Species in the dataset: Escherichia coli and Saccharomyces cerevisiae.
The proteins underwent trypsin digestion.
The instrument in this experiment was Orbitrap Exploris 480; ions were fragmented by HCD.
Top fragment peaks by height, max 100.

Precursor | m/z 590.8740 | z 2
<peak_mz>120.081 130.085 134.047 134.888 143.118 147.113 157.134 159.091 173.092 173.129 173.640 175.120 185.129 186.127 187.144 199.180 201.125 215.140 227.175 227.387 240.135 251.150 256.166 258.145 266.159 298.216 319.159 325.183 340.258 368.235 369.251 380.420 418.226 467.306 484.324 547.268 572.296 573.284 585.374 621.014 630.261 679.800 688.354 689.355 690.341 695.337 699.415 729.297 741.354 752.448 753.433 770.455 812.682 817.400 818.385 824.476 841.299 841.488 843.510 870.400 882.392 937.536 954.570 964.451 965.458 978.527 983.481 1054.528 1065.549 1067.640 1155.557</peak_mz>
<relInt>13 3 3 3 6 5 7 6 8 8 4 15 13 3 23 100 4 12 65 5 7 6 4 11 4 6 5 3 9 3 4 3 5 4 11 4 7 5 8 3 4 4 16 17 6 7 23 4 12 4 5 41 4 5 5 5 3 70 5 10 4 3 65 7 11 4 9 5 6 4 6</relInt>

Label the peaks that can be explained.
175.120 → y1 +R
484.324 → y4 +PVL
585.374 → y5 +T
699.415 → y6 +N
770.455 → y7 +A
841.488 → y8 +A
954.570 → y9 +I
1067.640 → y10 +I
227.175 → b2 +II
340.258 → b3 +I
752.448 → y7-H2O
753.433 → y7-NH3
937.536 → y9-NH3
199.180 → a2
157.134 → internal IA-CO
185.129 → internal IA
256.166 → internal IAA
369.251 → internal IIAA

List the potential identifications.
{"IIIAANTPVLR": 0.99}

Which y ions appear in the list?
y1, y4, y5, y6, y7, y8, y9 and y10.

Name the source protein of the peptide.
Large ribosomal subunit protein eL30 (RPL30, P14120, Saccharomyces cerevisiae), residues 42 to 52.

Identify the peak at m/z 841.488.
Assignment for m/z 841.488: y8, i.e. the last 8 residues (AANTPVLR), charge 1+.

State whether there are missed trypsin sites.
None were missed.